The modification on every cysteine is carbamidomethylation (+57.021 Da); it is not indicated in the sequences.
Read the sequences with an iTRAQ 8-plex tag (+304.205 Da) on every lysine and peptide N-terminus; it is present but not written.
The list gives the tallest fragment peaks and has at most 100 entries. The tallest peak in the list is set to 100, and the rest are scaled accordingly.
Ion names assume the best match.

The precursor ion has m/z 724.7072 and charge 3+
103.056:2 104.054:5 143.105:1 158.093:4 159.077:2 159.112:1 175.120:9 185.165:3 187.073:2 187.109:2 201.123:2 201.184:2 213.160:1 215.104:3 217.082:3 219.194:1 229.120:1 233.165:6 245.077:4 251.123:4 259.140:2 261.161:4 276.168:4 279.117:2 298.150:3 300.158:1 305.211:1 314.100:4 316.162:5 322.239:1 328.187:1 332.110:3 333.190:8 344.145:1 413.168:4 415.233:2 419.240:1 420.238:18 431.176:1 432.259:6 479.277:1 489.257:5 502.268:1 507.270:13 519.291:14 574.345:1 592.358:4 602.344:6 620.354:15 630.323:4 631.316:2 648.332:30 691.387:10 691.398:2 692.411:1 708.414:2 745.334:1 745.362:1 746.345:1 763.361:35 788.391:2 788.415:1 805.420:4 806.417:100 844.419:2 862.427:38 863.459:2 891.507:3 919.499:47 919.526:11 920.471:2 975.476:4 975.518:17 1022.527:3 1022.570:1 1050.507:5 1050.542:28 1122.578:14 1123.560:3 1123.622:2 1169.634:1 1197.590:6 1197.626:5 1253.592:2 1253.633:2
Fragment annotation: 175.120 = y1; 276.168 = y2; 333.190 = y3; 432.259 = y4; 519.291 = y5; 648.332 = y6; 763.361 = y7; 862.427 = y8; 975.518 = y9; 1122.578 = y10; 1253.633 = y11; 420.238 = b1; 507.270 = b2; 620.354 = b3; 691.398 = b4; 806.417 = b5; 919.499 = b6; 1050.542 = b7; 1197.626 = b8; 158.093 = y1-17; 259.140 = y2-17; 316.162 = y3-17; 415.233 = y4-17; 502.268 = y5-17; 630.323 = y6-18; 631.316 = y6-17; 745.334 = y7-18; 746.345 = y7-17; 844.419 = y8-18; 489.257 = b2-18; 602.344 = b3-18; 788.415 = b5-18; 479.277 = a2; 592.358 = a3; 891.507 = a6; 159.077 = int GT; 159.112 = int SV-28; 185.165 = int LV-28; 187.073 = int AD; 187.109 = int SV; 201.123 = int SL; 213.160 = int LV; 215.104 = int VD; 217.082 = int ES; 229.120 = int DL; 233.165 = int FL-28; 245.077 = int DE; 251.123 = int MF-28; 261.161 = int FL; 279.117 = int MF; 300.158 = int LAD; 314.100 = int DES-18; 328.187 = int LVD; 332.110 = int DES; 344.145 = int VDE; 431.176 = int VDES; 104.054 = imm. M
Shortlist:
1. DSLADLMFLVDESVGTR, probability 99%
Mods: only the fixed ones
Elemental formula: C87[13C]7H154N23[15N]O32S
Error: -4.1 ppm
Explained intensity: 86%
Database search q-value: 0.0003
From protein: VWFA domain-containing protein (COL6A6, A0ABI7ZNB0)
Protein positions: 228-244
Precursor neutral mass: 2171.100 Da
Stretches of unproven order: none

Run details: Organism(s): Felis catus. Conditions of this sample: time: 7 days post-infection. Digestion protease: trypsin. The measurements were made on TripleTOF 5600.